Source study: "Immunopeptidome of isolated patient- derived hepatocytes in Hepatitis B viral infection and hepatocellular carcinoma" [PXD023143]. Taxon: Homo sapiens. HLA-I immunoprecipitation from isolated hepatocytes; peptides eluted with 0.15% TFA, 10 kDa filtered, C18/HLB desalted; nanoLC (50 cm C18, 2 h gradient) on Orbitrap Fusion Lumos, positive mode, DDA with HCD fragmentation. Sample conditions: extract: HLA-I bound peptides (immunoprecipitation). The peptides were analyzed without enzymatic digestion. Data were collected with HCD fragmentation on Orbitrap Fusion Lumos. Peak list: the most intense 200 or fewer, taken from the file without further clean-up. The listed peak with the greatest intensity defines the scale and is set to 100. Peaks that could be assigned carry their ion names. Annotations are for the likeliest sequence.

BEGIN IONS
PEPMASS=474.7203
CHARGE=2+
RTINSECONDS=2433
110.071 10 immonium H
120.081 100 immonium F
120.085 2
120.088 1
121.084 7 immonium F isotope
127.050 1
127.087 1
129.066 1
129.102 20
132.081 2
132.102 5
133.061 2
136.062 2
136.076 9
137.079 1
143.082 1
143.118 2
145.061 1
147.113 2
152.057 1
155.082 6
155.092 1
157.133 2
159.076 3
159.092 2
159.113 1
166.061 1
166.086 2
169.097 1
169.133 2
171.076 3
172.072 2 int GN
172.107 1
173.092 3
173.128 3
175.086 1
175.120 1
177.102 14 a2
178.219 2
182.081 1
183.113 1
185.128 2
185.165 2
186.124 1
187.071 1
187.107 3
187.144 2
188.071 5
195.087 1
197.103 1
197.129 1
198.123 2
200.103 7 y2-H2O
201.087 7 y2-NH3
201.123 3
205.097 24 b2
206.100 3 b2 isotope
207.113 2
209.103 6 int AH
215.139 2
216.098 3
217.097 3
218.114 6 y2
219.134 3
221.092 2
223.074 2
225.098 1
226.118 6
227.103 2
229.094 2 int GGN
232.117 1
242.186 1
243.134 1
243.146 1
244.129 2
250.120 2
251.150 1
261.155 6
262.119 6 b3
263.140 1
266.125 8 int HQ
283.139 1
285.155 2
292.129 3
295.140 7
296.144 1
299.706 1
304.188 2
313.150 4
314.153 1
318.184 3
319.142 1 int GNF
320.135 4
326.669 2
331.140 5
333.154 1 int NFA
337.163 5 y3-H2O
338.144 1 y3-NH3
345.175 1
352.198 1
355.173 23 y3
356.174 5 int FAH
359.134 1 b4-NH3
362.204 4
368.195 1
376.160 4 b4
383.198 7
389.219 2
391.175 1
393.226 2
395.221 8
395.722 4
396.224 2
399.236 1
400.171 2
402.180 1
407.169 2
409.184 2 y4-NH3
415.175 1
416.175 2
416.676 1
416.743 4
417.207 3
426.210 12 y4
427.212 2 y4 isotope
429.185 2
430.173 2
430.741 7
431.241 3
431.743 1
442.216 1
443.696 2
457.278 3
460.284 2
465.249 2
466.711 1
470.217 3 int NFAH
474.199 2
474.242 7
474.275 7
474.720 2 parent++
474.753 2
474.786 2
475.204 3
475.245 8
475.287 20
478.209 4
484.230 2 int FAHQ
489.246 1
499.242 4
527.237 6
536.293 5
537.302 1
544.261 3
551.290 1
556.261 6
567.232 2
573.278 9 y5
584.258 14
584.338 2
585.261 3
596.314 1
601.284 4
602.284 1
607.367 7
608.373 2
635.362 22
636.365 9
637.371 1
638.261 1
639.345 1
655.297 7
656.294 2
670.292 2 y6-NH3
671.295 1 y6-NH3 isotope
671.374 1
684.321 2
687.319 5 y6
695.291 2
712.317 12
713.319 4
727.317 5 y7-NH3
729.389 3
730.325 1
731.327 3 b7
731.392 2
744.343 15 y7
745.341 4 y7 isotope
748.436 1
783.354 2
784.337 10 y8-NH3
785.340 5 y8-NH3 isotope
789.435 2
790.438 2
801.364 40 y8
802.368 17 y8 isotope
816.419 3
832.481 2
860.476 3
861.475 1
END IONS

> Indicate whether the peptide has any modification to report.
No modifications to list.

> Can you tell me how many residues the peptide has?
9 residues in total.

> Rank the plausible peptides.
FGGNFAHQA
Confidence: 99%

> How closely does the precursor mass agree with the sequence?
Calculation gives m/z 474.7198, hence an error of +1.1 ppm.

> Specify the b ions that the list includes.
b2, b3, b4 and b7.

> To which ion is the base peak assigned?
For m/z 120.081, the assignment is immonium F: the immonium ion of phenylalanine.